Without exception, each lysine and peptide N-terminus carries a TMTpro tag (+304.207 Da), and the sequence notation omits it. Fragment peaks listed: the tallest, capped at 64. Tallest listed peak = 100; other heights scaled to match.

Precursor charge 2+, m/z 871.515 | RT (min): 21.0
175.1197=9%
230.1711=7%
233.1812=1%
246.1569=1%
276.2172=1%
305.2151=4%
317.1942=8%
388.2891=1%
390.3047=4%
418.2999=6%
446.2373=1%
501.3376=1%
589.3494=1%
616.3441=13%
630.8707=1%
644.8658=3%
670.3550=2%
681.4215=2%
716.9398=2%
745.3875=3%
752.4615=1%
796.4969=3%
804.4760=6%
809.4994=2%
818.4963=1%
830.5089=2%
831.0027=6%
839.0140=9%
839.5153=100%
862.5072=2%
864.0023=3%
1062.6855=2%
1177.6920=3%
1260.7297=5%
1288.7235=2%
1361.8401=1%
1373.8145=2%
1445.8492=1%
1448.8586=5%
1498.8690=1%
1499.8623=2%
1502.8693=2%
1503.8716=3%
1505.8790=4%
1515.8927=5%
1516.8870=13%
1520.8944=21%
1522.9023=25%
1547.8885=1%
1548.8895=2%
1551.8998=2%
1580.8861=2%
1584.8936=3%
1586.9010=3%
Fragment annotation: 175.1197: y1, 246.1569: y2, 317.1942: y3, 446.2373: y4, 616.3441: y6, 745.3875: y7, 1177.6920: y8, 589.3494: y8^2, 418.2999: b1, 1260.7297: y9-64, 501.3376: b2-64, 1062.6855: b4-64, 1361.8401: b7-64, 390.3047: a1, 839.5153: prec-64^2, 862.5072: prec-18^2, 305.2151: tag ion
Proposed peptide: LM[+15.9949]KEGLEAAR
Estimated confidence: 0.99
Other contenders: none
PTMs: oxidation on M2
Calculated monoisotopic mass: 1741.0053 Da
Bond coverage: 8 of 9
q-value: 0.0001
Protein match: Betaine--homocysteine S-methyltransferase 1 (Bhmt, O35490)
Organism: Mus musculus
Precursor neutral mass: 1741.015 Da
Residues the ladder does not order: G5-L6

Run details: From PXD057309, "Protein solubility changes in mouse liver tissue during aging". The sample originates from Mus musculus. Sample conditions: run type: fraction series; material: liver; fraction: 48. For digestion, trypsin was used. Spectra from Orbitrap Exploris 480, fragmentation method HCD.